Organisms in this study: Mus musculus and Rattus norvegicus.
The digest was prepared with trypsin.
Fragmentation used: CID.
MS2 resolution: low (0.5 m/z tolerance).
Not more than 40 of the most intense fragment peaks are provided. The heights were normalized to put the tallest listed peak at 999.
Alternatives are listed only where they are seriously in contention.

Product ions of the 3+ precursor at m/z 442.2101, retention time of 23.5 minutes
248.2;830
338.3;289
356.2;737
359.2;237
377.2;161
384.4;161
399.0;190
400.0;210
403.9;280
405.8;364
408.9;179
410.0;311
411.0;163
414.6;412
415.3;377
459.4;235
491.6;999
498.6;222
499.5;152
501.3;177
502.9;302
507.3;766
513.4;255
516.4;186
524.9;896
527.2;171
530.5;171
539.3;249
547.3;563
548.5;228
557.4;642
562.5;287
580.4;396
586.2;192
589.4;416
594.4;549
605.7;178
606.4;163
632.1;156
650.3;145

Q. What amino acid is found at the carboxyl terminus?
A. The residue is lysine (K).

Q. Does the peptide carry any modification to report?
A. Yes. Present: oxidation on M1.

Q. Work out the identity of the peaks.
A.
y2: 248.2
y3: 377.2
y5: 547.3
y6++: 338.3
y7++: 403.9
y9++: 524.9
y10++: 589.4
b5: 650.3
b9++: 539.3
y3-H2O: 359.2
y5 isotope: 548.5

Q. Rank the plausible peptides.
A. M[Oxidation]ENQMKGLETK, probability 98%

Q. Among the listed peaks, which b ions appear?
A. b5 and b9.

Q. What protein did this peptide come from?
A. Noelin (Olfm1, O88998, Mus musculus), residues 125 to 135.

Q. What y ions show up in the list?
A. y2, y3, y5, y6, y7, y9 and y10.